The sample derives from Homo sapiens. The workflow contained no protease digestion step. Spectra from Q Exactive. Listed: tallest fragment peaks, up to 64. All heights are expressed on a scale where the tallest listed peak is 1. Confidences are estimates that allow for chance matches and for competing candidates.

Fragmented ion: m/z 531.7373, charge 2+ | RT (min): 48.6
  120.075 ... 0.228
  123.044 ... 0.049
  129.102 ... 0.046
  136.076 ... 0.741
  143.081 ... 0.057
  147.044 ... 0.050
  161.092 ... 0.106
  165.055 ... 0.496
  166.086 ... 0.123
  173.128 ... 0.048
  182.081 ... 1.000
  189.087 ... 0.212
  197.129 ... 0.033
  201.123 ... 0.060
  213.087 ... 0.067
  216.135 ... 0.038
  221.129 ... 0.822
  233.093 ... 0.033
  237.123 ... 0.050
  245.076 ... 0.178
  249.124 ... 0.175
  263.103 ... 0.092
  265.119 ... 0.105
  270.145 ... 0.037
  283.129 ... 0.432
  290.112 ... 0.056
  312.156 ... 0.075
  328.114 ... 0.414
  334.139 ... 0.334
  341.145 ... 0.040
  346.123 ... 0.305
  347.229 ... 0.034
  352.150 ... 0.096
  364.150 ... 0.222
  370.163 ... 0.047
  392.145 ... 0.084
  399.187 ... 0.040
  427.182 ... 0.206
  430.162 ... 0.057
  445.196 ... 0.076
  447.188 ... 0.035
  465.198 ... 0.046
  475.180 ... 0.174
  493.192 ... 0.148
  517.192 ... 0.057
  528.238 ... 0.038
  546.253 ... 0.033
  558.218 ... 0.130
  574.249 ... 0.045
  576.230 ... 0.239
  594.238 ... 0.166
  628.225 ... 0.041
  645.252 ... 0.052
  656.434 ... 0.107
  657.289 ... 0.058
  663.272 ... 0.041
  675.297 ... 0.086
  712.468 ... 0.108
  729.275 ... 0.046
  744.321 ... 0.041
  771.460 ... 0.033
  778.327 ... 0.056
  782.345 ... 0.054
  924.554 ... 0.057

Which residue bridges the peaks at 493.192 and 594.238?
Gap: 101.046 | Match: threonine (T) | Residue mass: 101.048

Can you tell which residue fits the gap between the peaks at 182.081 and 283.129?
The spacing comes out at 101.048. That corresponds to threonine (T), residue mass 101.048.

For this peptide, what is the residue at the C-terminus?
Tyrosine (Y).

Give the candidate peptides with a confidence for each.
TFDETVSTY (confidence 0.99)

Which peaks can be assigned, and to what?
imm. Y at 136.08; int(ST-CO) at 161.09; int(TV-CO) at 173.13; y1 at 182.08; int(ST) at 189.09; int(TV) at 201.12; a2 at 221.13; int(DE) at 245.08; b2 at 249.12; int(FD) at 263.10; y2-H2O at 265.12; y2 at 283.13; int(DET-H2O) at 328.11; int(DET) at 346.12; y3-H2O at 352.15; b3 at 364.15; y3 at 370.16; int(FDE) at 392.15; int(DETV) at 445.20; a4 at 465.20; b4-H2O at 475.18; b4 at 493.19; b5-H2O at 576.23; b5 at 594.24; b6-H2O at 675.30

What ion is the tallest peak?
m/z 182.081 is y1: the last residue (Y), charge 1+.

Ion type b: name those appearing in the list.
b2, b3, b4 and b5.

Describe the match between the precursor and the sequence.
The computed m/z is 531.7349; the error is therefore +4.4 ppm.